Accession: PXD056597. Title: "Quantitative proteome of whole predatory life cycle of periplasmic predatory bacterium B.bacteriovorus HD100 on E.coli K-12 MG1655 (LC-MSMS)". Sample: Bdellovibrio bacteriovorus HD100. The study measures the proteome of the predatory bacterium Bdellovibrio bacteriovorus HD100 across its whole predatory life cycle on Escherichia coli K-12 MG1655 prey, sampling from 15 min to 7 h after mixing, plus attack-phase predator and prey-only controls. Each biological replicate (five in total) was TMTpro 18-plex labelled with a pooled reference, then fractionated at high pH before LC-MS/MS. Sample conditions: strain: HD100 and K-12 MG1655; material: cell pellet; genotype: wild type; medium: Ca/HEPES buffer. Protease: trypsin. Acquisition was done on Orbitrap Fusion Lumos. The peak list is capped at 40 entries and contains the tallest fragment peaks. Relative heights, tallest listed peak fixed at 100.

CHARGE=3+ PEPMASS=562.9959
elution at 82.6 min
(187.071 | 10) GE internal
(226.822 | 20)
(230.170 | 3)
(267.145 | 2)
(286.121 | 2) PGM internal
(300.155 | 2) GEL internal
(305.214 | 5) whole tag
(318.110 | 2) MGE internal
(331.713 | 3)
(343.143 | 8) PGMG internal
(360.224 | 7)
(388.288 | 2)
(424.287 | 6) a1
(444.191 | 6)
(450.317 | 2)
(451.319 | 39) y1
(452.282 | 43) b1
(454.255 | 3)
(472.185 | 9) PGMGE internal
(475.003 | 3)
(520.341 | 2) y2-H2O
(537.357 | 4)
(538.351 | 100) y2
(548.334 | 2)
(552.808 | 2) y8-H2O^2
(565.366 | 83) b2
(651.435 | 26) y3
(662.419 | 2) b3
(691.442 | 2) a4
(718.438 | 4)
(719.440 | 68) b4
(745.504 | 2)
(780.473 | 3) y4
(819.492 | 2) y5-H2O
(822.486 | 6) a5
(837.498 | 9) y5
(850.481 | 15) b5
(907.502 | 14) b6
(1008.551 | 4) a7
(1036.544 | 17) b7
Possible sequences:
#1 [+304.2071]-FLPGMGELSK[+304.2071] (confidence 0.99)
Modifications: a TMTpro tag on the N-terminus and a TMTpro tag on K10 | Calculated monoisotopic mass: 1685.9672 Da | Precursor error: -0.8 ppm | Share of listed intensity explained: 88% | Backbone bonds with an ion: 9 of 9 | From protein: Signal recognition particle protein (srp54, Q6ML93) | Residues: 358-367 | Residues the ladder does not order: none